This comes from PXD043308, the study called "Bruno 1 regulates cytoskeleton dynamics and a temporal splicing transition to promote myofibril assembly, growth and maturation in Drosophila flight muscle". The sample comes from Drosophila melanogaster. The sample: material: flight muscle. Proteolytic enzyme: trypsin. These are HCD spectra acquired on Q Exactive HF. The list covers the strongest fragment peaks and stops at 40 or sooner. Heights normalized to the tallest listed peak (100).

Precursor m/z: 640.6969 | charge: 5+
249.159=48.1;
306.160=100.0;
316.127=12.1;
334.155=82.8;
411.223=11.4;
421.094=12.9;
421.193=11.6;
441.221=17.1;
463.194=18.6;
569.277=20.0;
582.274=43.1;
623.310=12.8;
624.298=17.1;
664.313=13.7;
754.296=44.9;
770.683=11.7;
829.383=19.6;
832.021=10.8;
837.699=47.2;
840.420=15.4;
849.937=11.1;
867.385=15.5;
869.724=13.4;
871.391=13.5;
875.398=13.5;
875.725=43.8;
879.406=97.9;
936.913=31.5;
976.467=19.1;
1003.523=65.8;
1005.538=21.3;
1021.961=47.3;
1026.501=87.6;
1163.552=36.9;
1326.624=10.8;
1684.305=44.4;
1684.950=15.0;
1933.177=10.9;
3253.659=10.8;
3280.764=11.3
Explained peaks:
441.22 → y3 +HER
569.28 → y4 +Q
840.42 → y7 +SAL
1026.50 → y9 +GE
1163.55 → y10 +H
582.27 → y10^2
1326.62 → y11 +Y
879.41 → y15^2
936.91 → y16^2 +D
1021.96 → y18^2 +GI
837.70 → y22^3
875.40 → y23^3 +I
334.16 → b2 +FW
463.19 → b3 +E
664.31 → b11^2
306.16 → a2
316.13 → int(WE)
Call: FWEIISDEHGIDPNGYYHGESALQHER
Confidence in the match: very strong, 99%
Mods: none | Theoretical neutral mass: 3198.4431 Da | Error: +1.6 ppm | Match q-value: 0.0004 | Source protein: Tubulin beta chain (betaTub97EF, Q9VAX7) | Protein's organism: Drosophila melanogaster | Precursor neutral mass: 3198.448 Da | Residues whose order the peaks leave open: F1-W2, S6-H9, G10-I11, P13-Y16, G19-E20, S21-L23, H25-R27